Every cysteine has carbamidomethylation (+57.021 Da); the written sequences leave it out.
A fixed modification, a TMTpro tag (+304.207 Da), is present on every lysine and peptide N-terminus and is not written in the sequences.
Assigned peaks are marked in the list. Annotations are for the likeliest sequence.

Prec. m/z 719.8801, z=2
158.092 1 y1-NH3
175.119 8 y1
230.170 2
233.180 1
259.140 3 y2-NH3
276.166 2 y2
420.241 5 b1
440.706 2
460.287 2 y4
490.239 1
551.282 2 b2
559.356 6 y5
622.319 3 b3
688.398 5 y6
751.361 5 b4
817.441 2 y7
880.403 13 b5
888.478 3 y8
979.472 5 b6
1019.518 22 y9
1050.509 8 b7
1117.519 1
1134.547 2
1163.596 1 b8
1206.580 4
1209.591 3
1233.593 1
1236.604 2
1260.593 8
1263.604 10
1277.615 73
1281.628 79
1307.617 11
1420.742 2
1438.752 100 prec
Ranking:
1. DMAEEVAITR (confident, 99%)
Molecular formula: C54[13C]7H104N14[15N]2O21S; Mass error: -0.1 ppm; Bonds covered: 9 of 9; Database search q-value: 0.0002; Precursor neutral mass: 1437.746 Da; Order taken from the database: none

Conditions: Sample organism: Rattus norvegicus. Recorded for this sample: material: hippocampus; time: aged (70 weeks old at start); tmt mix: ethanol gavage and water gavage rats; fraction: 10. The enzyme used for digestion was trypsin. Spectra were acquired on Q Exactive HF.